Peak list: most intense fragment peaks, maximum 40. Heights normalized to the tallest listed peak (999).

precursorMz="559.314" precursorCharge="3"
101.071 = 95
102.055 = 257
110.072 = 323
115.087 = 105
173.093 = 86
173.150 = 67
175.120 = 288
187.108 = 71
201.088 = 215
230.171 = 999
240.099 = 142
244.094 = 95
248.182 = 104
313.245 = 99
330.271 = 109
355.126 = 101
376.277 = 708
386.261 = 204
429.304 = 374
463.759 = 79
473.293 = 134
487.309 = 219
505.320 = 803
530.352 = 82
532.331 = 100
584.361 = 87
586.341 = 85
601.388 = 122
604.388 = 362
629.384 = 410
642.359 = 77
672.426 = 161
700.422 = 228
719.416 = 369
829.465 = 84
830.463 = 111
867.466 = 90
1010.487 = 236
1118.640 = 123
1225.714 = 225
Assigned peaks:
imm Q: 101.07
imm E: 102.06
EA-CO internal: 173.09
EA internal: 201.09
tag ion: 230.17
QD internal: 244.09
y1: 376.28
b2: 429.30
y2-H2O: 487.31
y2: 505.32
a3: 530.35
a4: 601.39
y3: 604.39
b4: 629.38
a5: 672.43
b5: 700.42
y4: 719.42
b6: 829.47
Interpretation: AK[+229.1629]EAAEQDVEK[+229.1629] 99%
Molecular formula: C66[13C]8H124N16[15N]2O25
Monoisotopic mass: 1674.9194 Da
Measured neutral mass: 1674.920 Da

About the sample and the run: Sample from Homo sapiens. Sample details: strain: iPSC line with NKX2-1 GFP and SFTPC tdTomato reporters; material: iPSC-derived alveolar epithelial type 2 cells; genotype: doxycycline-inducible KRAS G12D in AAVS1; extract: whole proteome; tmt mix: doxycycline vs vehicle. enzyme=trypsin. Instrument used: Q Exactive HF-X. Fragment m/z values are singly charged equivalents where a charge could be assigned, and as recorded otherwise.